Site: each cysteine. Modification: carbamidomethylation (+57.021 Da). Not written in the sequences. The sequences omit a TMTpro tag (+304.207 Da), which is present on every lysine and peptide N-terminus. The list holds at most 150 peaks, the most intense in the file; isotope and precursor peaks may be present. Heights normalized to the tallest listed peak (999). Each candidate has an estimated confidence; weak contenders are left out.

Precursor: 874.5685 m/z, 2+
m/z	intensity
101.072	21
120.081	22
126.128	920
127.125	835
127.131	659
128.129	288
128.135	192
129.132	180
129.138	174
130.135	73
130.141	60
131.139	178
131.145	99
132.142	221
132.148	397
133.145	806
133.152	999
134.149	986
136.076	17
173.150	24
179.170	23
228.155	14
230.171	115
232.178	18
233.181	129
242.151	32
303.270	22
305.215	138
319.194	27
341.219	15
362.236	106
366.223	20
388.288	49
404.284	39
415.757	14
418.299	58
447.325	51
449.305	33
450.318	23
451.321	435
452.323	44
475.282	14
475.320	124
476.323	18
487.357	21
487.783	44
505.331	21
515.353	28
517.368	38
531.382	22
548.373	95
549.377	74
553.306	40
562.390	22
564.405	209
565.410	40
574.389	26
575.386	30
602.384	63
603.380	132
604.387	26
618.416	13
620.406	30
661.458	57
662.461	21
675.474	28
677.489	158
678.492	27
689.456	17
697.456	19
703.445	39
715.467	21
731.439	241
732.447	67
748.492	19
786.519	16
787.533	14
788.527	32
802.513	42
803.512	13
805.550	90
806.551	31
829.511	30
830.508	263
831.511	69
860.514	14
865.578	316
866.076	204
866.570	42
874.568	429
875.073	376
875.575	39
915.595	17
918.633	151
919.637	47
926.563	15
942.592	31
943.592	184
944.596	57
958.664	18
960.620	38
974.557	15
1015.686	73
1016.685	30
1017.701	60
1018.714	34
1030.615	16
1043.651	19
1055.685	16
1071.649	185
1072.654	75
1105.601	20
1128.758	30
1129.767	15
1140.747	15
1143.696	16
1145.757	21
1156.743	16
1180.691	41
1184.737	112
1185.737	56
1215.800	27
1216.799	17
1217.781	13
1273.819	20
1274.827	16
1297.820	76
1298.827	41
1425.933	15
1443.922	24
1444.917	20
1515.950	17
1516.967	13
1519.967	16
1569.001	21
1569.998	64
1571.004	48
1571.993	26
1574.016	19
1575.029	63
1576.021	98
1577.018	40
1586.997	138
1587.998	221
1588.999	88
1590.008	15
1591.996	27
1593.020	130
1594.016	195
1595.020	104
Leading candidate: GLQQVLQLLK
P(correct): 99%
Runners-up: none close
Molecular formula: C68[13C]14H144N16[15N]4O20; Monoisotopic mass: 1747.1217 Da; Matched intensity: 75%; Cleavages seen: 9 of 9; From protein: Transportin-2 (TNPO2, O14787); Position in protein: 9-18; Taxon: Homo sapiens; Order taken from the database: none
Peak labels:
mz,ion
101.07,Q immonium
126.13,tag reporter
127.13,tag reporter
127.13,tag reporter
128.13,tag reporter
128.14,tag reporter
129.13,tag reporter
129.14,tag reporter
130.14,tag reporter
130.14,tag reporter
131.14,tag reporter
131.15,tag reporter
132.14,tag reporter
132.15,tag reporter
133.15,tag reporter
133.15,tag reporter
134.15,tag reporter
242.15,internal LQ
305.22,cleaved tag
341.22,internal QVL
362.24,b1
447.33,a2
451.32,y1
452.32,y1 isotope
475.32,b2
476.32,b2 isotope
564.41,y2
565.41,y2 isotope
575.39,a3
603.38,b3
604.39,b3 isotope
677.49,y3
678.49,y3 isotope
703.45,a4
731.44,b4
732.45,b4 isotope
787.53,y4-H2O
788.53,y4-NH3
802.51,a5
803.51,a5 isotope
805.55,y4
806.55,y4 isotope
830.51,b5
831.51,b5 isotope
874.57,precursor^2+
875.07,precursor^2+ isotope
875.58,precursor^2+ 2nd isotope
915.60,a6
918.63,y5
919.64,y5 isotope
926.56,b6-NH3
943.59,b6
944.60,b6 isotope
1017.70,y6
1043.65,a7
1071.65,b7
1072.65,b7 isotope
1145.76,y7
1156.74,a8
1184.74,b8
1185.74,b8 isotope
1273.82,y8
1274.83,y8 isotope
1297.82,b9
1298.83,b9 isotope

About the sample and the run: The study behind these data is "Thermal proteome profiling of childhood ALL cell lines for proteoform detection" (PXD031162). Source organism: Homo sapiens. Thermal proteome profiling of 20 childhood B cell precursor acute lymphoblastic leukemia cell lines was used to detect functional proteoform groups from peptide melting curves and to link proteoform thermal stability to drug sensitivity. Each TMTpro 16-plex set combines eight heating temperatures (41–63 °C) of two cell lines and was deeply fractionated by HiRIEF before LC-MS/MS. Experimental condition: material: cells; health: childhood B cell precursor acute lymphoblastic leukemia; extract: soluble protein after heat treatment; fraction: 56. Digested with trypsin. Instrument: Q Exactive HF; fragmentation: HCD.